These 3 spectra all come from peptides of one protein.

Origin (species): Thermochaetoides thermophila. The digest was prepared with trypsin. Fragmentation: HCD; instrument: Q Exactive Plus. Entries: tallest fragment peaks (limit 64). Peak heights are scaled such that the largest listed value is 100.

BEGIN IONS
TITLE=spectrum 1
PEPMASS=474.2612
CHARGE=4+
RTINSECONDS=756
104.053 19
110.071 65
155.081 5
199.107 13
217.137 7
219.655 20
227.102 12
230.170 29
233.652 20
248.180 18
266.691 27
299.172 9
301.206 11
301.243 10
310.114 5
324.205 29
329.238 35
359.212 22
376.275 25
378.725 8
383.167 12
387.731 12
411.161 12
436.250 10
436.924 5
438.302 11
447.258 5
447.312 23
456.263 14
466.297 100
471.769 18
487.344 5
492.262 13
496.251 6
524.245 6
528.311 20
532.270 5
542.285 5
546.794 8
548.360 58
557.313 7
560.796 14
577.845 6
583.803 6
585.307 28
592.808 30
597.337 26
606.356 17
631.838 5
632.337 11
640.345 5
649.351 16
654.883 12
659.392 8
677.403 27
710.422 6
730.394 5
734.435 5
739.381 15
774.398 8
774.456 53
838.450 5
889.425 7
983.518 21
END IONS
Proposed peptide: (+229.16)-VHMLTGDHPETAK(+229.16)
Confidence: confident, 99%
Matched peaks:
ion	m/z
immonium M	104.05
immonium H	110.07
internal PE-CO	199.11
internal PE	227.10
whole tag	230.17
b2++	233.65
b3++	299.17
a1+	301.24
internal GDH	310.11
b1+	329.24
y1+	376.28
y5-H2O++	378.73
y5++	387.73
internal TGDH	411.16
a2+	438.30
y6-H2O++	447.26
y2+	447.31
y6++	456.26
b2+	466.30
b7++	492.26
y8++	542.29
y3+	548.36
b8++	560.80
y9-H2O++	583.80
y9++	592.81
b3+	597.34
y10-H2O++	640.35
y10++	649.35
y4-H2O+	659.39
y4+	677.40
b4+	710.42
y12-H2O++	774.40
y5+	774.46
b7+	983.52

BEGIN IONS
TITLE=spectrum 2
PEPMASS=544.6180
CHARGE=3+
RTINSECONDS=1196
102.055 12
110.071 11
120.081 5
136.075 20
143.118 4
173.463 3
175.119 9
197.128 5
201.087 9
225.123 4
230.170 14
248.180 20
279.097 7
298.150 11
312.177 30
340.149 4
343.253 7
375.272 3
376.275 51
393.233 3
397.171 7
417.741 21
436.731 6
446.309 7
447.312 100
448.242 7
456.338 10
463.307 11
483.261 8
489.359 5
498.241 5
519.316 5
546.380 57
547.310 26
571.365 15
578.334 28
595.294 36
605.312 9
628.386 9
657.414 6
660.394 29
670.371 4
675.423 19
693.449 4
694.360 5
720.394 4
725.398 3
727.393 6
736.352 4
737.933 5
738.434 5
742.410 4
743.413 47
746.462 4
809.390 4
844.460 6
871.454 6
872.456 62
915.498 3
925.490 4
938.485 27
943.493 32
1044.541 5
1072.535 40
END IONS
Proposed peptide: (+229.16)-MSVIYDVPADHR
Confidence: confident, 99%
Matched peaks:
ion	m/z
immonium H	110.07
immonium Y	136.08
y1+	175.12
whole tag	230.17
y5++	298.15
y2+	312.18
b2+	448.24
y4+	498.24
a3+	519.32
b3+	547.31
y5+	595.29
b4+	660.39
y6+	694.36
y7+	809.39
b6+	938.49

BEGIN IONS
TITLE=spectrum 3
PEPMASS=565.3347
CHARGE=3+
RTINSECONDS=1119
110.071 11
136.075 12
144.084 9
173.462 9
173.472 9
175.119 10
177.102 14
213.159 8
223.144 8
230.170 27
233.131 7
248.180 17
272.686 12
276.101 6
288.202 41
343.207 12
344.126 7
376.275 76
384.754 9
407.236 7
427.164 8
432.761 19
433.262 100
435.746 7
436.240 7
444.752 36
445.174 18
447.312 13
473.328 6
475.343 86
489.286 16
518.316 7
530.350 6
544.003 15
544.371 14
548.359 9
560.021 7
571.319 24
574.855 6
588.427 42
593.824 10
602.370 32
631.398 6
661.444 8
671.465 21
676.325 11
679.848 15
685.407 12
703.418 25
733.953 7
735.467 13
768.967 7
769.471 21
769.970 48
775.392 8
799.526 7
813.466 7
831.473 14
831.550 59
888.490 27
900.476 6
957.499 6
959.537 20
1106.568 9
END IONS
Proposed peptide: (+229.16)-TGTLTQGAM(+15.99)IVK(+229.16)
Confidence: confident, 99%
Matched peaks:
ion	m/z
whole tag	230.17
internal GAM(+15.99)	276.10
y1+	376.28
y2+	475.34
b3+	489.29
prec-CH4SO+++	544.00
y3+	588.43
b4+	602.37
y4-CH4SO+	671.47
b5-H2O+	685.41
b5+	703.42
y4+	735.47
y6-CH4SO+	799.53
b6-H2O+	813.47
b6+	831.47
b7+	888.49
b8+	959.54
b9+	1106.57

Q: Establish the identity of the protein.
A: P-type Na(+) transporter (CTHT_0030720, G0S451, Chaetomium thermophilum).

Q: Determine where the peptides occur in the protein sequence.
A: TGTLTQGAMIVK (380-391), MSVIYDVPADHR (539-550), VHMLTGDHPETAK (693-705).

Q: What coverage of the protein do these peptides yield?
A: Residue count: 37 covered of 1158 total (3%).